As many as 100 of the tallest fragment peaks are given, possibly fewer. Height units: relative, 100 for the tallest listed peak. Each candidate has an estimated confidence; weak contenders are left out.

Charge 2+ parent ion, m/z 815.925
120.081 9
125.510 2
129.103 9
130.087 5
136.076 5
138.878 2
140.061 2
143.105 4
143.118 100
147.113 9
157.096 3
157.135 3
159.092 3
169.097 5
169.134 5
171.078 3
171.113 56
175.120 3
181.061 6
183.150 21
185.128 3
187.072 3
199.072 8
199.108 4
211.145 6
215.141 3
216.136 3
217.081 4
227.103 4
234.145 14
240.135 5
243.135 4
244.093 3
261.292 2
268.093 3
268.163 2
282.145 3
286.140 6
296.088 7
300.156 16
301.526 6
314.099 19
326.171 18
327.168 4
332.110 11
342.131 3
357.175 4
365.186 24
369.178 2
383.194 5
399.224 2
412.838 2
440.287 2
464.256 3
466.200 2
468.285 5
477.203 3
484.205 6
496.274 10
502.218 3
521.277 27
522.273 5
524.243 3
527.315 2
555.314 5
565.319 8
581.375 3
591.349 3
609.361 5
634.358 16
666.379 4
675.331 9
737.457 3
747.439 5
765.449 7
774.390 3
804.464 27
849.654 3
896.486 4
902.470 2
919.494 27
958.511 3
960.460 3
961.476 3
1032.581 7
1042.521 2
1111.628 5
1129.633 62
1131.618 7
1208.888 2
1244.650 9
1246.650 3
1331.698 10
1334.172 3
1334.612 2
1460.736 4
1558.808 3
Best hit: GIESDPIDGLLGVMSK
Chance of being right: 99%
Modified residues: none; Calculated monoisotopic mass: 1629.8284 Da; Explained intensity: 73%; Bonds covered: 14 of 15; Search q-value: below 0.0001; Residues whose order the peaks leave open: G1-I2
Fragment matches: [(129.103, "y1-H2O"), (130.087, "y1-NH3"), (143.118, "a2"), (147.113, "y1"), (157.096, "internal GV"), (171.113, "b2"), (183.150, "internal PI-CO"), (199.072, "internal ES-H2O"), (211.145, "internal PI"), (215.141, "internal IE-CO"), (216.136, "y2-H2O"), (217.081, "internal ES"), (234.145, "y2"), (243.135, "internal IE"), (282.145, "b3-H2O"), (286.140, "internal IDG"), (300.156, "b3"), (314.099, "internal ESD-H2O"), (326.171, "internal DPI"), (332.110, "internal ESD"), (365.186, "y3"), (369.178, "b4-H2O"), (383.194, "internal PIDG"), (399.224, "internal IDGL"), (464.256, "y4"), (484.205, "b5-H2O"), (502.218, "b5"), (521.277, "y5"), (565.319, "y11++"), (609.361, "internal PIDGLL"), (634.358, "y6"), (747.439, "y7"), (804.464, "y8"), (902.470, "y9-NH3"), (919.494, "y9"), (1032.581, "y10"), (1111.628, "y11-H2O"), (1129.633, "y11"), (1244.650, "y12"), (1331.698, "y13"), (1460.736, "y14")]

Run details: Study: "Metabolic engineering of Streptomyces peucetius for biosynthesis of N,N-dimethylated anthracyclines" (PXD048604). The sample comes from Streptomyces peucetius subsp. caesius. Protease used: trypsin. Spectra from Q Exactive HF, fragmentation method HCD.